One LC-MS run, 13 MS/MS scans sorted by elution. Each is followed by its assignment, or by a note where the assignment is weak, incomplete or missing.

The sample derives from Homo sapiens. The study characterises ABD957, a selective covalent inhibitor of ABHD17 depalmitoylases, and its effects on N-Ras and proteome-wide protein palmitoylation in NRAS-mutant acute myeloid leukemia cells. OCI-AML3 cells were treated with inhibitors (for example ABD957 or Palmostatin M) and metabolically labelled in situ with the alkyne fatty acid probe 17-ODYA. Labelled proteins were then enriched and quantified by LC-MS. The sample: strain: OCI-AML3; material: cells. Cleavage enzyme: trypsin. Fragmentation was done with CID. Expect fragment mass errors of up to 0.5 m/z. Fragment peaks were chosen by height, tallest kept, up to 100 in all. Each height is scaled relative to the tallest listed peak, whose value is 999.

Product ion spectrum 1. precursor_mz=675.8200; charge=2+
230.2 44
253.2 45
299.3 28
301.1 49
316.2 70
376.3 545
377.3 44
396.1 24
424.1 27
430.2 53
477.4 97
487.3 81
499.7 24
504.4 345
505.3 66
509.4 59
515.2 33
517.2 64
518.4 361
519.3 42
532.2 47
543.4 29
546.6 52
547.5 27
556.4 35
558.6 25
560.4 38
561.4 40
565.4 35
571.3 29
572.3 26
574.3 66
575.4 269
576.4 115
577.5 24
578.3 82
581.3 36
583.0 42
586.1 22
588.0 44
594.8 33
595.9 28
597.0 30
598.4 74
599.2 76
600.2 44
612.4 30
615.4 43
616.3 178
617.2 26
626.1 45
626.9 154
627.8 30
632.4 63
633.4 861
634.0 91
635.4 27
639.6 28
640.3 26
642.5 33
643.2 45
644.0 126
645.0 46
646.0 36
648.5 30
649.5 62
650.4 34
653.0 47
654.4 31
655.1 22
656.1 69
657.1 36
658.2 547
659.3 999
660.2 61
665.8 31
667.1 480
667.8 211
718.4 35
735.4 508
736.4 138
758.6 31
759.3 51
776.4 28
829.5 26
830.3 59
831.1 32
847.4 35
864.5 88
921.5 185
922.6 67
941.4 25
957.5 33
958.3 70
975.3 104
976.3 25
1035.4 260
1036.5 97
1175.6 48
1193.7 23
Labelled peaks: 376.3 (y1 +K[+229.1629]), 504.4 (y2 +Q), 575.4 (y3 +A), 735.4 (y4 +C[+57.0215]), 864.5 (y5 +E), 921.5 (y6 +G), 1035.4 (y7 +N), 518.4 (y7++), 316.2 (b2 +WE), 430.2 (b3 +N), 616.3 (b5 +GE), 776.4 (b6 +C[+57.0215]), 847.4 (b7 +A), 975.3 (b8 +Q), 718.4 (y4-NH3), 599.2 (b5-NH3), 759.3 (b6-NH3), 830.3 (b7-NH3), 487.3 (b4 or y2-NH3), 667.1 (p-H2O++), 377.3 (y1 isotope), 505.3 (y2 isotope), 576.4 (y3 isotope), 617.2 (b5 isotope), 736.4 (y4 isotope), 831.1 (b7-NH3 isotope), 922.6 (y6 isotope), 976.3 (b8 isotope), 1036.5 (y7 isotope)
Ranked matches:
1. WENGEC[+57.0215]AQK[+229.1629], high, 99%

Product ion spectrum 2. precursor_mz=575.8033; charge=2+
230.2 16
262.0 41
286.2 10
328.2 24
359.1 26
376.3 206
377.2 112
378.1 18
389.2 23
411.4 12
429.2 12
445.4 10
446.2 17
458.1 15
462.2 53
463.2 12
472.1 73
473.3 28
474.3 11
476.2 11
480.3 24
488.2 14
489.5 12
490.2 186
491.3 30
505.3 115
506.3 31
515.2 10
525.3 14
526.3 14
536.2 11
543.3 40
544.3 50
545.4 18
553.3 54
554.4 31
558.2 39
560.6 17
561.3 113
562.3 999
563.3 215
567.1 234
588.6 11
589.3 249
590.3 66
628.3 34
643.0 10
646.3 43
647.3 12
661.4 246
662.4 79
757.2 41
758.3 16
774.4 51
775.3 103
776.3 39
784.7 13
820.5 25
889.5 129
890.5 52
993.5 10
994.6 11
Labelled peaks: 376.3 (y1 +K[+229.1629]), 505.3 (y2 +E), 562.3 (y3 +G), 661.4 (y4 +V), 774.4 (y5 +L), 889.5 (y6 +D), 262.0 (b2 +TC[+57.0215]), 490.2 (b4 +DL), 589.3 (b5 +V), 646.3 (b6 +G), 775.3 (b7 +E), 544.3 (y3-H2O), 359.1 (b3-H2O), 472.1 (b4-H2O), 628.3 (b6-H2O), 757.2 (b7-H2O), 462.2 (a4), 561.3 (a5), 567.1 (p-H2O++), 473.3 (b4-H2O isotope), 491.3 (b4 isotope), 506.3 (y2 isotope), 563.3 (y3 isotope), 590.3 (b5 isotope), 647.3 (b6 isotope), 662.4 (y4 isotope), 758.3 (b7-H2O isotope), 776.3 (b7 isotope), 890.5 (y6 isotope)
Ranked matches:
1. TC[+57.0215]DLVGEK[+229.1629], high, 99%

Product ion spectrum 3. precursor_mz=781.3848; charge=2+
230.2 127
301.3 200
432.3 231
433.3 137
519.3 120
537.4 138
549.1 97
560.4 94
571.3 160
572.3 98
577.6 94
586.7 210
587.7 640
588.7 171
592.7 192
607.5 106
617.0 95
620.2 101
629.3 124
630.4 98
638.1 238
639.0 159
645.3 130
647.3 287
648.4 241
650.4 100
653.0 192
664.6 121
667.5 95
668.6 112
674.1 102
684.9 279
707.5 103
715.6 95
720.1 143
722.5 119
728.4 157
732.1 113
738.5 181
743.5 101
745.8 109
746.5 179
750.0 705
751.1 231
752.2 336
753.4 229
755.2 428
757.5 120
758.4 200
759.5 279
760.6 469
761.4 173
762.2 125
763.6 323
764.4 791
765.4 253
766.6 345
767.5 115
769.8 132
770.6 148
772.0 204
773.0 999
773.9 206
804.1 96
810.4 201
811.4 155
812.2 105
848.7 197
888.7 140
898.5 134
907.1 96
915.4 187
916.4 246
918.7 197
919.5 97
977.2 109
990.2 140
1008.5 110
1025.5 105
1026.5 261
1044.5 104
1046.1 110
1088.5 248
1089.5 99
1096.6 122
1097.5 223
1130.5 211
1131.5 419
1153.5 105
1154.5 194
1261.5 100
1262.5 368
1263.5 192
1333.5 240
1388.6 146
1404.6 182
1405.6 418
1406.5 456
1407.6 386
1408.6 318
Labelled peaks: 537.4 (y5), 752.2 (y7 +SQ), 915.4 (y8 +Y), 1130.5 (y10 +SQ), 1261.5 (y11 +M), 301.3 (b1 +[+229.1629]-A), 432.3 (b2 +M), 519.3 (b3 +S), 647.3 (b4 +Q), 810.4 (b5 +Y), 1025.5 (b7 +SQ), 1096.6 (b8 +A), 1153.5 (b9 +G), 898.5 (y8-NH3), 629.3 (b4-H2O), 1008.5 (b7-NH3)
Ranked matches:
1. [+229.1629]-AMSQYSQAGFSR, high, 99%

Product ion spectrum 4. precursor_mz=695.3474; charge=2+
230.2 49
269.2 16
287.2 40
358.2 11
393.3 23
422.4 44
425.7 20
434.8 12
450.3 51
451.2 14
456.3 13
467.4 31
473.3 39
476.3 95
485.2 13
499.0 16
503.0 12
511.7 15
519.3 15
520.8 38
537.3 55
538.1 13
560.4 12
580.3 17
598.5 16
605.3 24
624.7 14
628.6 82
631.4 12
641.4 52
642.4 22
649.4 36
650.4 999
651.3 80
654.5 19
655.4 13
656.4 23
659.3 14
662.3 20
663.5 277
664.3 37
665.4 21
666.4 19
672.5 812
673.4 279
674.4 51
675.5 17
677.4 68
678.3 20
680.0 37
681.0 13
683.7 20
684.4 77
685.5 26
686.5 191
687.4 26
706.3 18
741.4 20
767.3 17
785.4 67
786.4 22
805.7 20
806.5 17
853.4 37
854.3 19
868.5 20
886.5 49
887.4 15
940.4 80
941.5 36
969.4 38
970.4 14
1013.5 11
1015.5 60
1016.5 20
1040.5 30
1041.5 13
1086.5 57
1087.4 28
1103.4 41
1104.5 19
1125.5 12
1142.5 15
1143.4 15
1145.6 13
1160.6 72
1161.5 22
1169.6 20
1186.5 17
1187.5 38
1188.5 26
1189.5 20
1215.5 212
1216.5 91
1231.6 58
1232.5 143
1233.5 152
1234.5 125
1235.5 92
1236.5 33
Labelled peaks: 605.3 (y5), 853.4 (y7 +FT), 940.4 (y8 +S), 1103.4 (y9 +Y), 287.2 (b1 +[+229.1629]-G), 450.3 (b2 +Y), 537.3 (b3 +S), 684.4 (b4 +F), 785.4 (b5 +T), 886.5 (b6 +T), 1015.5 (b7 +T[+27.9949]), 1215.5 (b9 +AE), 868.5 (b6-H2O), 422.4 (a2), 656.4 (a4), 686.5 (p-H2O++), 451.2 (b2 isotope), 538.1 (b3 isotope), 685.5 (b4 isotope), 786.4 (b5 isotope), 854.3 (y7 isotope), 887.4 (b6 isotope), 941.5 (y8 isotope), 1016.5 (b7 isotope), 1104.5 (y9 isotope), 1216.5 (b9 isotope)
Ranked matches:
1. [+229.1629]-GYSFTTT[+27.9949]AER, very low, 35%
2. other, medium, 65%

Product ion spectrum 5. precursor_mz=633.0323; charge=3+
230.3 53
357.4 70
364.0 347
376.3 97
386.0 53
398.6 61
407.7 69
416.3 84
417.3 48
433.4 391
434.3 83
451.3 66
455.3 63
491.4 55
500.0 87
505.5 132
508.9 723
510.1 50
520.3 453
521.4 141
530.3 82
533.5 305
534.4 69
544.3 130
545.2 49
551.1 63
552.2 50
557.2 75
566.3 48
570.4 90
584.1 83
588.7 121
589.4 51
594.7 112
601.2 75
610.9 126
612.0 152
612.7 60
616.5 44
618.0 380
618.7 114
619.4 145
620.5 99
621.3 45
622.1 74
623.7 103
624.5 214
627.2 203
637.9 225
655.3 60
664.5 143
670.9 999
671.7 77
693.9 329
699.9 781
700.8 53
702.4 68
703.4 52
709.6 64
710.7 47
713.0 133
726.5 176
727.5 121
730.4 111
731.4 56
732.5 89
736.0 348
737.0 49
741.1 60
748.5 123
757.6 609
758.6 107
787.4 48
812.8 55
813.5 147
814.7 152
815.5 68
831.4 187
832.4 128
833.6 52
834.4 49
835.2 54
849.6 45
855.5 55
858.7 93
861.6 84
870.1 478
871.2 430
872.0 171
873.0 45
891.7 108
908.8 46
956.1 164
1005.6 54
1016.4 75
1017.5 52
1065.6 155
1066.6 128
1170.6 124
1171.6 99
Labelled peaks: 726.5 (y4), 364.0 (y4++), 855.5 (y5 +E), 1065.6 (y7 +PI), 533.5 (y7++), 584.1 (y8++ +T), 741.1 (y10++ +QW), 544.3 (b3 +[+229.1629]-GEQ), 730.4 (b4 +W), 831.4 (b5 +T), 1170.6 (b8 +PIE), 861.6 (b11++ +PK[+229.1629]P), 416.3 (b2 or b5++), 545.2 (b3 isotope), 731.4 (b4 isotope), 832.4 (b5 isotope), 1066.6 (y7 isotope), 1171.6 (b8 isotope)
Ranked matches:
1. [+229.1629]-GEQWTPIEPK[+229.1629]PR picked at isotope +1, fairly high, 85%
2. other, very low, 15%

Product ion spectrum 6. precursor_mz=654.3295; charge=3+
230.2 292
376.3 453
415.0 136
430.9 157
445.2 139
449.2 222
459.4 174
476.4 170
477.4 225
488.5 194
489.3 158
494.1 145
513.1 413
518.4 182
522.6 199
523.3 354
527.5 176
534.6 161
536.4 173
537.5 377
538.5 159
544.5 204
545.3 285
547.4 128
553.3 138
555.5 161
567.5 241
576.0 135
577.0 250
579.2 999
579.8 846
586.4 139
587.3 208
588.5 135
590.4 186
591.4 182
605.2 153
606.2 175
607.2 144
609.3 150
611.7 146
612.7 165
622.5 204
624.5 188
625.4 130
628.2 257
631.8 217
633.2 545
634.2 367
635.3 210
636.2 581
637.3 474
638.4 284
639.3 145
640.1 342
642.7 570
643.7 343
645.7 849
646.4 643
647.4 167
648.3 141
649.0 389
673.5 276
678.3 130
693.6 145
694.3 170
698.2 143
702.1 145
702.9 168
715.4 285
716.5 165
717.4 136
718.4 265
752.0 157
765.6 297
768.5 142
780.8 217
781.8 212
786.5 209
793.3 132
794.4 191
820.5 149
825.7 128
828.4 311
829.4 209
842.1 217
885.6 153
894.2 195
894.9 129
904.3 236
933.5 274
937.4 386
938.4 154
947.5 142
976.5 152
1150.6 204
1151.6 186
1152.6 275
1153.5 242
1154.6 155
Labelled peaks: 459.4 (y3 +HFR), 587.3 (y4 +Q), 715.4 (y5 +Q), 828.4 (y6 +L), 513.1 (y8++ +PV), 765.6 (y12++), 694.3 (b4), 937.4 (b6 +EN), 567.5 (b8++ +PV), 752.0 (b11++ +LQQ), 820.5 (b12++ +H), 894.2 (b13++ +F), 716.5 (y5 isotope), 829.4 (y6 isotope), 938.4 (b6 isotope)
Ranked matches:
1. [+229.1629]-SDS[+27.9949]FENPVLQQHFR, very low, 30%
2. [+229.1629]-S[+27.9949]DSFENPVLQQHFR, very low, 10%
3. other, low, 60%
Too few site-determining ions to place the modification firmly.

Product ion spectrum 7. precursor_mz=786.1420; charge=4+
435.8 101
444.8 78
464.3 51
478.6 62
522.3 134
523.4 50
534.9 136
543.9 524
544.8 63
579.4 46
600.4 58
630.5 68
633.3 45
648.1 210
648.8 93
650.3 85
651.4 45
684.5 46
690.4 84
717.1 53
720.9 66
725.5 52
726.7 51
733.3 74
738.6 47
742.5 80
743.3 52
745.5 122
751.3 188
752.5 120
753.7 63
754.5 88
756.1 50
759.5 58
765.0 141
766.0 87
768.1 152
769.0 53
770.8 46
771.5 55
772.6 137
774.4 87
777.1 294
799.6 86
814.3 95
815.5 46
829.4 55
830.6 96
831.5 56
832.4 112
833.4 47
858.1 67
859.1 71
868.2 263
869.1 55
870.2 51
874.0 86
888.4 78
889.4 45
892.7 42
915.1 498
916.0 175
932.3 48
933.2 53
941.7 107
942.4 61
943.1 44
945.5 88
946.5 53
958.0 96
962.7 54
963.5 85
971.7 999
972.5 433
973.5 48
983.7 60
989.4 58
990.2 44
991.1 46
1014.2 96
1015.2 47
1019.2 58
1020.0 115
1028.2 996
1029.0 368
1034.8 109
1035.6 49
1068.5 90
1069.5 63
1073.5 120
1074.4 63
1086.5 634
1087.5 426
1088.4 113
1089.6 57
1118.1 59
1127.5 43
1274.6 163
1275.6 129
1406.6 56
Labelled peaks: 522.3 (y4), 650.3 (y5 +Q), 751.3 (y6 +T), 888.4 (y7 +H), 989.4 (y8 +T), 1086.5 (y9 +P), 543.9 (y9++), 742.5 (y13++), 868.2 (y15++ +HN), 941.7 (y16++ +F), 1034.8 (y17++ +W), 745.5 (b5), 832.4 (b6 +S), 945.5 (b7 +I), 1073.5 (b8 +Q), 1406.6 (b10 +WF), 772.6 (b11++ +H), 829.4 (b12++ +N), 915.1 (b14++ +GN), 971.7 (b15++ +L), 1028.2 (b16++ +I), 874.0 (b21+++), 633.3 (y5-NH3), 1068.5 (y9-H2O), 814.3 (b6-H2O), 799.6 (y14++ or y20+++), 523.4 (y4 isotope), 651.4 (y5 isotope), 752.5 (y6 isotope), 833.4 (b6 isotope), 889.4 (y7 isotope), 946.5 (b7 isotope), 990.2 (y8 isotope), 1074.4 (b8 isotope), 1087.5 (y9 isotope)
Ranked matches:
1. [+229.1629]-SPESDSIQWFHNGNLIPTHTQPSYR picked at isotope +1, high, 98%

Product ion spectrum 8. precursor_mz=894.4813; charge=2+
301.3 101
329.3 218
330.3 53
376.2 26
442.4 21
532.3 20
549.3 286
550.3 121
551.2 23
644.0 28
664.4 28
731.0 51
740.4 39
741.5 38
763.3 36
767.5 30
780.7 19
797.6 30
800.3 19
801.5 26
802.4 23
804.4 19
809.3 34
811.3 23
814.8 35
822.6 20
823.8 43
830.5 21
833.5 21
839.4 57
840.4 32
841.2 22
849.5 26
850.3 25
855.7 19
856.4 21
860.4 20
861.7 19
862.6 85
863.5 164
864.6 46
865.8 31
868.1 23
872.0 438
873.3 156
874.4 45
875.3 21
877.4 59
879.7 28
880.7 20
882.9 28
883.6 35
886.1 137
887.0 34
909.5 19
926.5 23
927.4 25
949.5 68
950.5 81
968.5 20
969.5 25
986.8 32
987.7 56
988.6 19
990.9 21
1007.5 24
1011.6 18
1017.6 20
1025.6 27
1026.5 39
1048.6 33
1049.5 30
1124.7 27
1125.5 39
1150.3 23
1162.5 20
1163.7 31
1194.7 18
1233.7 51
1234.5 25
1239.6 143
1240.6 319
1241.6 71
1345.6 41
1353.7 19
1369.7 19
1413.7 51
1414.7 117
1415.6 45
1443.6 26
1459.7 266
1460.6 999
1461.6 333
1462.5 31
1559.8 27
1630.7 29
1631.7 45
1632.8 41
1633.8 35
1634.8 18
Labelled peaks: 549.3 (y4), 664.4 (y5 +D), 763.3 (y6 +V), 862.6 (y7 +V), 949.5 (y8 +S), 1048.6 (y9 +V), 1162.5 (y10 +N), 1233.7 (y11 +A), 1459.7 (y13 +PT[+27.9949]), 329.3 (b1 +[+229.1629]-V), 740.4 (b5), 839.4 (b6 +V), 926.5 (b7 +S), 1025.6 (b8 +V), 1124.7 (b9 +V), 1239.6 (b10 +D), 532.3 (y4-NH3), 1345.6 (y12-NH3), 1007.5 (b8-H2O), 301.3 (a1), 550.3 (y4 isotope), 840.4 (b6 isotope), 1234.5 (y11 isotope)
Ranked matches:
1. [+229.1629]-VPT[+27.9949]ANVSVVDLTC[+57.0215]R, fairly high, 90%

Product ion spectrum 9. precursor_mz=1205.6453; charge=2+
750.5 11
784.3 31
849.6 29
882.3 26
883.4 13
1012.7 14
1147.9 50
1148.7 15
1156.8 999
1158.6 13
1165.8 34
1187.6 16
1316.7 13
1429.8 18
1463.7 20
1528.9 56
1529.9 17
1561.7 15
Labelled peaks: 882.3 (y7), 849.6 (b3 +[+229.1629]-YK[+229.1629]V), 1316.7 (b7), 1429.8 (b8 +I), 1528.9 (b9 +V), 784.3 (y7-H3PO4), 883.4 (y8-H3PO4), 1463.7 (y13-H3PO4), 1156.8 (p-H3PO4++), 1529.9 (b9 isotope)
Ranked matches:
1. [+229.1629]-YK[+229.1629]VPQLEIVPNS[+79.9663]AEER, medium, 80%
2. other, very low, 20%

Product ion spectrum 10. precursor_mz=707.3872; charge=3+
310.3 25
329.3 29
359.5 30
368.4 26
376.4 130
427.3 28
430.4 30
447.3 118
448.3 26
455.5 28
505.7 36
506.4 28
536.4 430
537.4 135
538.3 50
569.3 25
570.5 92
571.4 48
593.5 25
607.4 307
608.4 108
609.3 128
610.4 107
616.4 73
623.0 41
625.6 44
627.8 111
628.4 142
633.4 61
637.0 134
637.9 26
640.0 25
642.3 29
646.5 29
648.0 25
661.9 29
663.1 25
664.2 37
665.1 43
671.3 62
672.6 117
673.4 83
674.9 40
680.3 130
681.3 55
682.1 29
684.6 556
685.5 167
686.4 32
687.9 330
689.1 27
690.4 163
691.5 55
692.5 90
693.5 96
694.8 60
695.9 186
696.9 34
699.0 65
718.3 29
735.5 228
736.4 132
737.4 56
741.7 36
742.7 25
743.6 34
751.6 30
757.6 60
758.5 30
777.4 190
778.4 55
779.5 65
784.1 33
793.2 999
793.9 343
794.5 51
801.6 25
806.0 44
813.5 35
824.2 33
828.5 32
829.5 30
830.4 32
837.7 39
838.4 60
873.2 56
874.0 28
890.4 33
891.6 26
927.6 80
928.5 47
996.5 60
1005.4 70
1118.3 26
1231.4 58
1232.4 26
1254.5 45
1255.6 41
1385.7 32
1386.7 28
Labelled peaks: 376.4 (y1 +K[+229.1629]), 536.4 (y2 +C[+57.0215]), 607.4 (y3 +A), 735.5 (y4 +Q), 690.4 (y10++), 329.3 (b1 +[+229.1629]-V), 828.5 (b6), 927.6 (b7 +V), 637.0 (b10++ +T[+27.9949]ES), 1385.7 (b11 +L), 693.5 (b11++), 793.2 (b13++ +QA), 684.6 (b11-H2O++ or b4), 537.4 (y2 isotope), 608.4 (y3 isotope), 736.4 (y4 isotope), 928.5 (b7 isotope), 1386.7 (b11 isotope)
Ranked matches:
1. [+229.1629]-VNQIGSVT[+27.9949]ESLQAC[+57.0215]K[+229.1629], fairly high, 85%
2. other, very low, 15%

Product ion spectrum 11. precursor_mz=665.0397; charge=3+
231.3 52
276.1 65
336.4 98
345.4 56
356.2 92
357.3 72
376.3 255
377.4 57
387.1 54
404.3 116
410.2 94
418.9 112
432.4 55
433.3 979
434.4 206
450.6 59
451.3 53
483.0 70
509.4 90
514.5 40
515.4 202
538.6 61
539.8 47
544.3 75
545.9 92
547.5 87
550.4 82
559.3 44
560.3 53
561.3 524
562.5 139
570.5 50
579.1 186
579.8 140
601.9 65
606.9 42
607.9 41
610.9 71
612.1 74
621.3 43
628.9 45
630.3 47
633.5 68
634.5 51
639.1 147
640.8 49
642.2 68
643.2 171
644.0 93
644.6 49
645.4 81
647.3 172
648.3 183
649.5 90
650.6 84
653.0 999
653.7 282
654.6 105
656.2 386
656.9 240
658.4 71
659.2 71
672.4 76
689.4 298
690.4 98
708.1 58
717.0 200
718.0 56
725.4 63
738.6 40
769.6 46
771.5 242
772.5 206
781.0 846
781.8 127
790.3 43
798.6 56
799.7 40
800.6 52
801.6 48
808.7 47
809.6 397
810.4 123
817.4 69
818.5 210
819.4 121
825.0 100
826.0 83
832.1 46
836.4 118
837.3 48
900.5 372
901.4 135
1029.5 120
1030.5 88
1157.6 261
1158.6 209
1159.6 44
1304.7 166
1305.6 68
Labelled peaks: 376.3 (y1 +K[+229.1629]), 433.3 (y2 +G), 561.3 (y3 +Q), 689.4 (y4 +Q), 836.4 (y5 +F), 418.9 (y5++), 483.0 (y6++ +Q), 547.5 (y7++ +E), 612.1 (y8++ +E), 658.4 (b4), 771.5 (b5 +L), 900.5 (b6 +E), 1029.5 (b7 +E), 515.4 (b7++), 1157.6 (b8 +Q), 1304.7 (b9 +F), 653.0 (b9++), 717.0 (b10++ +Q), 781.0 (b11++ +Q), 809.6 (b12++ +G), 544.3 (y3-NH3), 672.4 (y4-NH3), 818.5 (y5-H2O), 377.4 (y1 isotope), 434.4 (y2 isotope), 562.5 (y3 isotope), 690.4 (y4 isotope), 837.3 (y5 isotope), 901.4 (b6 isotope), 1030.5 (b7 isotope), 1158.6 (b8 isotope), 1305.6 (b9 isotope)
Ranked matches:
1. [+229.1629]-ISS[+27.9949]LLEEQFQQGK[+229.1629], low, 45%
2. [+229.1629]-IS[+27.9949]SLLEEQFQQGK[+229.1629], low, 40%
3. other, very low, 15%
Too few site-determining ions to place the modification firmly.

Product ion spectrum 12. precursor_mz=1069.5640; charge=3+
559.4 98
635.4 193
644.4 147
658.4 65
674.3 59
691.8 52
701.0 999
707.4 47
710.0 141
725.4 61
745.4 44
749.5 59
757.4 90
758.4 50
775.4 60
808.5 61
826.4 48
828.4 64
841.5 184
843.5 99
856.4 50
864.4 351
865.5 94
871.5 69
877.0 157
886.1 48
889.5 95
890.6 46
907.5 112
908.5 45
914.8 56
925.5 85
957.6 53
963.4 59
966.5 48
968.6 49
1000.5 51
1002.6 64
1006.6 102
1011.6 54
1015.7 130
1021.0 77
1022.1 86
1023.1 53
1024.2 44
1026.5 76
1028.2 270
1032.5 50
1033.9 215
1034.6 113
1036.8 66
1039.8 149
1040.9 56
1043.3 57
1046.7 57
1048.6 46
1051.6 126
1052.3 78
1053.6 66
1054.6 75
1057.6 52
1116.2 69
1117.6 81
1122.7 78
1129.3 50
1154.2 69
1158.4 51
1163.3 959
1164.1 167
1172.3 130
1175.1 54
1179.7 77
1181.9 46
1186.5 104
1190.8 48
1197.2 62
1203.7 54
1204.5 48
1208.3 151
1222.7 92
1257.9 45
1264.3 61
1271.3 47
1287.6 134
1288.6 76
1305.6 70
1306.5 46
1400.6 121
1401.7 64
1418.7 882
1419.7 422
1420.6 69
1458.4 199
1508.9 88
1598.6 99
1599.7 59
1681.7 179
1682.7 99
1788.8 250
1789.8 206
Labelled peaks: 864.4 (y8), 963.4 (y9 +V), 1788.8 (y17), 658.4 (b4), 889.5 (b7 +SGS), 1002.6 (b8 +L), 1117.6 (b9 +D), 559.4 (b9++), 1305.6 (b11 +ST), 1418.7 (b12 +I), 710.0 (b12++), 843.5 (b15++ +PGI), 1015.7 (b18++ +ENT), 1122.7 (b20++ +IT), 1172.3 (b21++ +V), 1222.7 (b22++ +T), 1458.4 (b26++), 1508.9 (b27++ +T), 871.5 (b7-H2O), 1186.5 (b10-H2O), 1287.6 (b11-H2O), 1400.6 (b12-H2O), 1006.6 (b18-H2O++), 1163.3 (b21-H2O++), 865.5 (y8 isotope), 890.6 (b7 isotope), 1288.6 (b11-H2O isotope), 1306.5 (b11 isotope), 1419.7 (b12 isotope), 1789.8 (y17 isotope)
Ranked matches:
1. [+229.1629]-VLTDSGSLDSTIPGIENTITVTTEQLTTA, fairly high, 90%

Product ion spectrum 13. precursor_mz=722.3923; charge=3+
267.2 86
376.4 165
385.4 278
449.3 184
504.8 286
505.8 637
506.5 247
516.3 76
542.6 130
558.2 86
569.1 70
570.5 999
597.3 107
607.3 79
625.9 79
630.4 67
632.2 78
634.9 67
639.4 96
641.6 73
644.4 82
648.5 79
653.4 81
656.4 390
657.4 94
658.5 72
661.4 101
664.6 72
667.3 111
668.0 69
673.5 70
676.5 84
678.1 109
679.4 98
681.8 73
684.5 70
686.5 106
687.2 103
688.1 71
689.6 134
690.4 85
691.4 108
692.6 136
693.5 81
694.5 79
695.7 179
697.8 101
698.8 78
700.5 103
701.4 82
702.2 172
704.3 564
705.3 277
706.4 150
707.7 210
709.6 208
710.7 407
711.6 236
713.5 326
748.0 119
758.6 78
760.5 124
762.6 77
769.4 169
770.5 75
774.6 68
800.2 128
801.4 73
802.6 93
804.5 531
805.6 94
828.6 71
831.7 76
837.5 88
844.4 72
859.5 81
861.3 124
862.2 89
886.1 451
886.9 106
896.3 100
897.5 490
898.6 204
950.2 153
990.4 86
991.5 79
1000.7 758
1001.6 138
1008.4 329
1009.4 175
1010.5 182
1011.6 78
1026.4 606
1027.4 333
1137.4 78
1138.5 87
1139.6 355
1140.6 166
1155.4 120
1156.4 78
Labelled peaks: 267.2 (y2 +TF), 558.2 (y4 +YQ), 800.2 (y6 +EL), 1026.4 (y8 +PE), 1155.4 (y9 +E), 656.4 (b4), 769.4 (b5 +L), 897.5 (b6 +Q), 1010.5 (b7 +L), 505.8 (b7++), 1139.6 (b8 +E), 570.5 (b8++), 748.0 (b11++ +PEE), 804.5 (b12++ +L), 886.1 (b13++ +Y), 950.2 (b14++ +Q), 1000.7 (b15++ +T), 1138.5 (y9-NH3), 657.4 (b4 isotope), 770.5 (b5 isotope), 898.6 (b6 isotope), 1011.6 (b7 isotope), 1027.4 (y8 isotope), 1140.6 (b8 isotope), 1156.4 (y9 isotope)
Ranked matches:
1. [+229.1629]-ALLELQLEPEELYQTF, fairly high, 90%